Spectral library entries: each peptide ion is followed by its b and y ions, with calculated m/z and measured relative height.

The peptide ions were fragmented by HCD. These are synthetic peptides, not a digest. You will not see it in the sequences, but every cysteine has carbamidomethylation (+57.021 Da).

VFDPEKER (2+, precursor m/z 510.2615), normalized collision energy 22
<pre>
175.119, 90 <y1>
247.144, 430 <b2>
304.162, 30 <y2>
329.680, 420 <y5^2>
362.171, 659 <b3>
387.193, 809 <y6^2>
432.257, 70 <y3>
460.727, 639 <y7^2>
561.299, 30 <y4>
588.266, 40 <b5>
658.352, 999 <y5>
773.379, 749 <y6>
845.404, 60 <b7>
920.447, 80 <y7>
</pre>

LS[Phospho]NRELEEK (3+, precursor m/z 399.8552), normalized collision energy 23
<pre>
147.113, 230 <y1>
259.645, 10 <y4^2>
276.121, 70 <b4^2>
276.155, 420 <y2>
281.090, 70 <b2>
340.642, 80 <b5^2>
397.184, 30 <b6^2>
402.217, 60 <y6^2>
405.198, 130 <y3>
459.238, 619 <y7^2>
461.705, 80 <b7^2>
518.282, 110 <y4>
526.226, 20 <b8^2>
542.737, 999 <y8^2>
647.325, 70 <y5>
680.276, 50 <b5>
793.360, 20 <b6>
922.403, 10 <b7>
</pre>

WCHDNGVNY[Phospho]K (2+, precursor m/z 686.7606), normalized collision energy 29
<pre>
147.113, 220 <y1>
347.117, 280 <b2>
390.142, 210 <y2>
504.185, 290 <y3>
513.706, 949 <y8^2>
593.721, 639 <y9^2>
599.203, 110 <b4>
603.254, 90 <y4>
660.275, 80 <y5>
774.318, 310 <y6>
889.345, 410 <y7>
1026.404, 999 <y8>
1186.435, 80 <y9>
</pre>

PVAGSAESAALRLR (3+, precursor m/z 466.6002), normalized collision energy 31
<pre>
175.119, 30 <y1>
197.128, 100 <b2>
268.166, 20 <b3>
393.751, 50 <y7^2>
493.791, 20 <y9^2>
537.307, 40 <y10^2>
565.817, 170 <y11^2>
601.336, 999 <y12^2>
650.870, 290 <y13^2>
</pre>

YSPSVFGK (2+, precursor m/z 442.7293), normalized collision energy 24
<pre>
204.134, 20 <y2>
251.103, 320 <b2>
317.682, 959 <y6^2>
351.203, 80 <y3>
361.198, 30 <y7^2>
450.271, 40 <y4>
537.303, 90 <y5>
634.356, 999 <y6>
721.388, 180 <y7>
</pre>

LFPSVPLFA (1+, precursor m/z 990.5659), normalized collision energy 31
<pre>
237.123, 330 <y2>
261.160, 250 <b2>
350.207, 50 <y3>
358.213, 370 <b3>
445.245, 20 <b4>
447.260, 999 <y4>
544.313, 70 <b5>
546.329, 70 <y5>
641.366, 70 <b6>
730.413, 140 <y7>
</pre>

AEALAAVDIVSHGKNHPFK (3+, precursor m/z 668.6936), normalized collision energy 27
<pre>
147.113, 30 <y1>
201.087, 390 <b2>
272.124, 360 <b3>
385.208, 70 <b4>
391.234, 80 <y3>
456.245, 40 <b5>
526.275, 20 <y9^2>
527.282, 30 <b6>
632.352, 50 <y11^2>
689.865, 150 <y12^2>
739.399, 210 <y13^2>
774.918, 549 <y14^2>
810.436, 999 <y15^2>
827.452, 40 <y7>
866.978, 430 <y16^2>
902.497, 769 <y17^2>
964.511, 40 <y8>
967.018, 30 <y18^2>
1051.543, 60 <y9>
1150.612, 40 <y10>
1263.696, 20 <y11>
</pre>

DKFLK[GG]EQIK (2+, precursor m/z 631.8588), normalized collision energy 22
<pre>
147.113, 260 <y1>
244.129, 400 <b2>
260.197, 80 <y2>
388.255, 90 <y3>
391.198, 210 <b3>
502.264, 50 <b7^2>
504.282, 200 <b4>
510.298, 80 <y7^2>
517.298, 200 <y4>
558.806, 70 <b8^2>
574.345, 460 <y8^2>
746.420, 180 <b5>
759.436, 380 <y5>
872.520, 519 <y6>
875.462, 110 <b6>
1003.521, 170 <b7>
1019.588, 999 <y7>
1116.605, 340 <b8>
</pre>

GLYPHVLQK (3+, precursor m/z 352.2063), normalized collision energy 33
<pre>
147.113, 460 <y1>
171.113, 210 <b2>
275.171, 240 <y2>
312.695, 999 <y5^2>
334.182, 410 <b6^2>
361.221, 889 <y6^2>
388.255, 549 <y3>
442.753, 40 <y7^2>
487.324, 619 <y4>
624.383, 639 <y5>
721.436, 270 <y6>
</pre>

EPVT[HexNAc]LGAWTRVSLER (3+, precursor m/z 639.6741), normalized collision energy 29
<pre>
175.119, 220 <y1>
504.278, 120 <y4>
523.791, 60 <y8^2>
559.309, 80 <y9^2>
587.820, 999 <y10^2>
603.346, 10 <y5>
644.362, 410 <y11^2>
796.426, 70 <y12^2>
</pre>

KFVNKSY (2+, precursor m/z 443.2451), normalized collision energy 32
<pre>
182.081, 999 <y1>
269.113, 592 <y2>
276.171, 185 <b2>
352.708, 111 <b6^2>
375.239, 259 <b3>
379.198, 111 <y6^2>
397.208, 629 <y3>
489.282, 444 <b4>
511.251, 555 <y4>
610.320, 518 <y5>
617.377, 370 <b5>
704.409, 74 <b6>
757.388, 592 <y6>
</pre>

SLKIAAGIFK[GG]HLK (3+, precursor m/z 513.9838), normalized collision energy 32
<pre>
147.113, 350 <y1>
201.123, 340 <b2>
260.197, 310 <y2>
329.218, 110 <b3>
393.735, 400 <y5^2>
397.256, 500 <y3>
442.302, 220 <b4>
450.277, 100 <y6^2>
478.787, 220 <y7^2>
549.825, 569 <y9^2>
606.367, 509 <y10^2>
639.394, 659 <y4>
641.398, 619 <b7>
670.414, 889 <y11^2>
754.482, 150 <b8>
786.462, 999 <y5>
899.546, 170 <y6>
956.568, 290 <y7>
1027.605, 220 <y8>
1098.642, 310 <y9>
1211.726, 80 <y10>
</pre>

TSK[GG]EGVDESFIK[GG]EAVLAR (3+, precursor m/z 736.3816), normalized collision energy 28
<pre>
175.119, 300 <y1>
189.087, 90 <b2>
246.156, 220 <y2>
359.240, 240 <y3>
431.225, 180 <b3>
450.767, 390 <y7^2>
458.309, 270 <y4>
507.309, 390 <y8^2>
529.346, 410 <y5>
560.267, 140 <b4>
580.843, 140 <y9^2>
658.388, 999 <y6>
716.357, 160 <b6>
746.394, 220 <y12^2>
775.378, 70 <b12^2>
824.439, 300 <y14^2>
831.384, 110 <b7>
888.960, 260 <y15^2>
900.526, 959 <y7>
1010.029, 170 <y16^2>
1013.610, 380 <y8>
1047.459, 170 <b9>
1160.679, 90 <y9>
1194.527, 260 <b10>
1247.711, 100 <y10>
1307.611, 190 <b11>
</pre>